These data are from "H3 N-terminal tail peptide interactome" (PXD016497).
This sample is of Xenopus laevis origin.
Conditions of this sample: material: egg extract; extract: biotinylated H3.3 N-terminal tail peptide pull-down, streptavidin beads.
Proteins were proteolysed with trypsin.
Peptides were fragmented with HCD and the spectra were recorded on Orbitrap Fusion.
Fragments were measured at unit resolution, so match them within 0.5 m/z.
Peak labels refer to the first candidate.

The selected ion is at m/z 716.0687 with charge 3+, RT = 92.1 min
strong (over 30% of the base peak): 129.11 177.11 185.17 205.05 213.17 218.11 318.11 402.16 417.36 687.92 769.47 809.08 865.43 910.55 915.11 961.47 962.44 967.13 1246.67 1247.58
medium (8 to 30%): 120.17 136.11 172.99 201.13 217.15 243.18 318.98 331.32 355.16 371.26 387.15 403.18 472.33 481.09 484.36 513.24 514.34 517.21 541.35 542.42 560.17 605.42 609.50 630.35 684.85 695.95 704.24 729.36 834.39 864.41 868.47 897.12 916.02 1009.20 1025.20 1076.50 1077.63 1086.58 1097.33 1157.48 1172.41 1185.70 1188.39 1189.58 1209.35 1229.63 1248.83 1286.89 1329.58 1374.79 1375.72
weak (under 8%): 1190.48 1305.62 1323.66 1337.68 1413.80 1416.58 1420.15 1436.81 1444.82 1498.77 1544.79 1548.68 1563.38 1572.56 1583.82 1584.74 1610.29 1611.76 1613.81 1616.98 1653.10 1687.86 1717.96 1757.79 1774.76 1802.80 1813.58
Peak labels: 120.17 [imm. F], 129.11 [y(1)-H2O], 177.11 [a(2)], 205.05 [b(2)], 218.11 [y(2)], 318.11 [b(3)], 331.32 [y(3)], 402.16 [y(4)], 417.36 [b(4)], 517.21 [y(5)], 630.35 [y(6)], 687.92 [y(13)++], 809.08 [y(15)++], 864.41 [y(8)], 865.43 [y(16)++], 915.11 [y(17)++], 961.47 [y(9)], 962.44 [y(9) 13C], 1076.50 [y(10)], 1077.63 [y(10) 13C], 1185.70 [b(11)], 1189.58 [y(11)], 1190.48 [y(11) 13C], 1229.63 [y(12)-NH3], 1246.67 [y(12)], 1247.58 [y(12) 13C], 1374.79 [y(13)], 1498.77 [b(14)-H2O]
Possible peptides:
1) GFIVLNQKGIDPFSLDALAK | 0.50
2) GFIVINQKGIDPFSLDALAK | 0.50
Precursor neutral mass: 2145.184 Da